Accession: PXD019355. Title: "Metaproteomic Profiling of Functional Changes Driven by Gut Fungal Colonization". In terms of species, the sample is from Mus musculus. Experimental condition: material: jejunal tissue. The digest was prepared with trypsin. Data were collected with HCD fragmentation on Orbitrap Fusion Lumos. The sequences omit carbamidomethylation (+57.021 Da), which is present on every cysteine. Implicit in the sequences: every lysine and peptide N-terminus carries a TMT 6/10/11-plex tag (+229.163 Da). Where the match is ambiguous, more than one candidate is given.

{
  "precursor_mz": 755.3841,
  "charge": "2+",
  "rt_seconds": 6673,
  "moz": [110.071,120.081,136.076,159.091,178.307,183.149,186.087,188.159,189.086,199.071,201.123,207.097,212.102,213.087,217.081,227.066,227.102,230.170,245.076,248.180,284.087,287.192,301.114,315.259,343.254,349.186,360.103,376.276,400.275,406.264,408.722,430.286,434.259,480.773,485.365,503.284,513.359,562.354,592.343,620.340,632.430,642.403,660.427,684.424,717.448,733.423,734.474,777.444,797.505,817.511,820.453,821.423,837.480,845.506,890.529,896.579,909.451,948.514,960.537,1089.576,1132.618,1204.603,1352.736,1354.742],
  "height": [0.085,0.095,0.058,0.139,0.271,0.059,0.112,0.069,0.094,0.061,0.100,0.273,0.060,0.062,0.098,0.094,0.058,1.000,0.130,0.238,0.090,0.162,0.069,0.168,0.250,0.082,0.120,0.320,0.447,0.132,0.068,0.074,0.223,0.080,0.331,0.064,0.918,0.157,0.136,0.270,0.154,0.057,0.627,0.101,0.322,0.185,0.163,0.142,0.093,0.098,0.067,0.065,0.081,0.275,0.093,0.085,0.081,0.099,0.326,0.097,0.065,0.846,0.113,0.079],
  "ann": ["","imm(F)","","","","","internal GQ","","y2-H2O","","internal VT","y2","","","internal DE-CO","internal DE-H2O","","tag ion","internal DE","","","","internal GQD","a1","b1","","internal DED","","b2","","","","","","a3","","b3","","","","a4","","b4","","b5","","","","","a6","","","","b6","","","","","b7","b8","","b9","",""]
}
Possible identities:
1. IGIFGQDEDVTS (99%)
Modified residues: only the fixed ones; Calculated mass: 1508.7561 Da; Mass error: -1.7 ppm; Explained intensity: 61%; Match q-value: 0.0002; From protein: Sarcoplasmic/endoplasmic reticulum calcium ATPase 2 (Atp2a2, O55143); Residues: 638-649; Residues the ladder does not order: T11-S12